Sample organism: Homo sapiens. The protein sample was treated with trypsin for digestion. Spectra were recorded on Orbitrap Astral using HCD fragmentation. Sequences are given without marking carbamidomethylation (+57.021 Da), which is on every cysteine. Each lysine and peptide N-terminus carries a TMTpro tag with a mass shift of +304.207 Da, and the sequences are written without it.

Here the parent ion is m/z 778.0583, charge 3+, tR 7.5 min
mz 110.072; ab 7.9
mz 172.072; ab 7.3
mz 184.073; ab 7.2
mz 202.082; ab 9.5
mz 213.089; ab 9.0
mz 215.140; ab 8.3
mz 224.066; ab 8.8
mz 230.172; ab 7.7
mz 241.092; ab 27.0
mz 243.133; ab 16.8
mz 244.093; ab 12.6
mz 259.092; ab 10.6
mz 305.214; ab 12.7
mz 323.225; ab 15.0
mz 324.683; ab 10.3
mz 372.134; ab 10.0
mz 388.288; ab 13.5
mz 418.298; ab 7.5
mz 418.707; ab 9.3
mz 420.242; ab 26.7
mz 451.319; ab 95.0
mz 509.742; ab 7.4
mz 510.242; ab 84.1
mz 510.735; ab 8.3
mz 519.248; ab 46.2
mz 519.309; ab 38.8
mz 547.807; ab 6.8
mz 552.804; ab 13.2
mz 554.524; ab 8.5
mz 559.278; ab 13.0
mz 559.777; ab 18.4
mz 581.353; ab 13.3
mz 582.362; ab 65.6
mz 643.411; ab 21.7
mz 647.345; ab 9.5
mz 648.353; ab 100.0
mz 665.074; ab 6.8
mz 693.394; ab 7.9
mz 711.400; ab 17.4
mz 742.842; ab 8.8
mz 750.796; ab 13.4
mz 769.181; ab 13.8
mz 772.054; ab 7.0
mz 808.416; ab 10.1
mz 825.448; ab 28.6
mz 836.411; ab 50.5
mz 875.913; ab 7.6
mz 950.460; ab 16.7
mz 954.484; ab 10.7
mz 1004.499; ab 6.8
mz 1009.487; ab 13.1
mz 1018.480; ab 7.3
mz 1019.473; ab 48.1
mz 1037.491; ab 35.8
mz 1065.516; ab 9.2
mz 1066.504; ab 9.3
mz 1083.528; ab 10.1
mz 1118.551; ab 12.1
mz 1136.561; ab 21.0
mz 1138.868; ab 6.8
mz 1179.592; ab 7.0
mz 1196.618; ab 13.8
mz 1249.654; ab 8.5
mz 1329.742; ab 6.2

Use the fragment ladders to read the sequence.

For precursor m/z 778.0583 and charge 3+: neutral mass 2331.153 Da.

The y ladder begins at 19.018 (water plus a proton) and is read from the C-terminus:
y1 451.319: +432.301 = K(+304.21)
y2 582.362: +131.043 = M
y3 711.400: +129.038 = E
y4 825.448: +114.048 = N
y5 954.484: +129.036 = E
y6 1083.528: +129.044 = E
y7 1196.618: +113.090 = L/I
Beyond the last y ion, up to the whole peptide (MH+): 1135.54 = a gap, left open

The b ions, taken from the N-terminus, build up from a proton (1.007):
b1 420.242: +419.235 = D with the terminal +304.21
b2 519.309: +99.067 = V
b3 648.353: +129.044 = E
b5 836.411: +188.058 = tentatively G + M, order unknown
b6 950.460: +114.049 = N
b7 1037.491: +87.031 = S
b8 1136.561: +99.070 = V
b9 1249.654: +113.093 = L/I

That gives DVE(188.058 Da)NSVLEENEMK; these steps do not settle the rest. L = Leu or Ile.

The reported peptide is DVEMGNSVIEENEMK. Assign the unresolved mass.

MG accounts for the 188.058 gap (calc. 188.062).
The peptide's calculated mass is 2331.158 Da.

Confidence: almost certain
Annotated peaks: 451.32 is y1 | 582.36 is y2 | 711.40 is y3 | 825.45 is y4 | 954.48 is y5 | 1083.53 is y6 | 1196.62 is y7 | 420.24 is b1 | 519.31 is b2 | 648.35 is b3 | 836.41 is b5 | 950.46 is b6 | 1037.49 is b7 | 1136.56 is b8 | 1249.65 is b9 | 693.39 is y3-H2O | 808.42 is y4-NH3 | 1065.52 is y6-H2O | 1066.50 is y6-NH3 | 1179.59 is y7-NH3 | 1019.47 is b7-H2O | 1118.55 is b8-H2O | 772.05 is parent-H2O^3 | 172.07 is int GN | 184.07 is int NS-H2O | 202.08 is int NS | 215.14 is int IE-CO | 243.13 is int IE | 244.09 is int EN | 259.09 is int EE | 305.21 is cleaved tag